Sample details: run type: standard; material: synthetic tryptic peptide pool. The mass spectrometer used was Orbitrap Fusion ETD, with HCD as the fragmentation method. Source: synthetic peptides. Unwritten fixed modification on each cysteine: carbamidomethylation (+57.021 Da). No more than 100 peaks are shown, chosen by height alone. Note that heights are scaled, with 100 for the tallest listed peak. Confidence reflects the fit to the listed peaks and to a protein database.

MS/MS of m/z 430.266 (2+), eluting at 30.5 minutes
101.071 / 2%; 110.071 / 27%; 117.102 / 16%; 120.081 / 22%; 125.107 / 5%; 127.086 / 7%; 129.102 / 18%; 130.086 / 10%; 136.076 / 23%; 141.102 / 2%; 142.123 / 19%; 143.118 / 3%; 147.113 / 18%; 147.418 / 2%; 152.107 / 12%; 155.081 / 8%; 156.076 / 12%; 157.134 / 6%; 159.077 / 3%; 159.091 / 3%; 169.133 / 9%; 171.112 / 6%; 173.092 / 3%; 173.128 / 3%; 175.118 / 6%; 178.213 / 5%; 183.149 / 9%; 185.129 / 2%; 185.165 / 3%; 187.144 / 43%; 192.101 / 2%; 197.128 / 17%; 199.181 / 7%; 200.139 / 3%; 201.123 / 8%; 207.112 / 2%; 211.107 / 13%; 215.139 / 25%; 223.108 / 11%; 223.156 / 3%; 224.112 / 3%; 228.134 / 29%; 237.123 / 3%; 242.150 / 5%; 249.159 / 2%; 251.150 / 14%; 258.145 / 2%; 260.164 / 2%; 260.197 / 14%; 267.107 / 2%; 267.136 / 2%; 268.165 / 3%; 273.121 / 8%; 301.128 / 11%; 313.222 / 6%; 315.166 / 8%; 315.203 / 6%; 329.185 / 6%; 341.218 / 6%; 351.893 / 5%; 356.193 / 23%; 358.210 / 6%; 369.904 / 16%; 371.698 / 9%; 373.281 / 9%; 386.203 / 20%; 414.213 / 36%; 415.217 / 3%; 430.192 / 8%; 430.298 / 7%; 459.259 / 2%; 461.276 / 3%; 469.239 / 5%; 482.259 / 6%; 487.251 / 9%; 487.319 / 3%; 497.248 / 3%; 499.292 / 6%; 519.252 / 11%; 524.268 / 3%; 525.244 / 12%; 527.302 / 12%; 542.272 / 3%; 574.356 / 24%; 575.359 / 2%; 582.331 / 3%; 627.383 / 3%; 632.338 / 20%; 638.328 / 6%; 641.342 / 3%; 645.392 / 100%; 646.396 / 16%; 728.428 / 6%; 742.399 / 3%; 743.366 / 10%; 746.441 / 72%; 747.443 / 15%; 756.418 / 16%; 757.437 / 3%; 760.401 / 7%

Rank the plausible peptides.
LTASNLLK
Posterior probability: 99%

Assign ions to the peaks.
  129.102 y1-H2O
  130.086 y1-NH3
  147.113 y1
  187.144 a2
  197.128 b2-H2O
  215.139 b2
  260.197 y2
  268.165 b3-H2O
  273.121 int ASN
  315.166 int SNL
  341.218 int NLL
  373.281 y3
  386.203 int ASNL
  459.259 a5
  469.239 b5-H2O
  487.251 b5
  487.319 y4
  574.356 y5
  575.359 y5 isotope
  627.383 y6-H2O
  645.392 y6
  646.396 y6 isotope
  728.428 y7-H2O
  746.441 y7
  747.443 y7 isotope

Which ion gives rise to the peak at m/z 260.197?
mz=260.197; ion=y2; description=the last 2 residues (LK), charge 1+

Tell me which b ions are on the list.
b2 and b5.

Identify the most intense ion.
Peak m/z 645.392 -> y6: the last 6 residues (ASNLLK), charge 1+.

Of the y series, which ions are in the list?
y1, y2, y3, y4, y5, y6 and y7.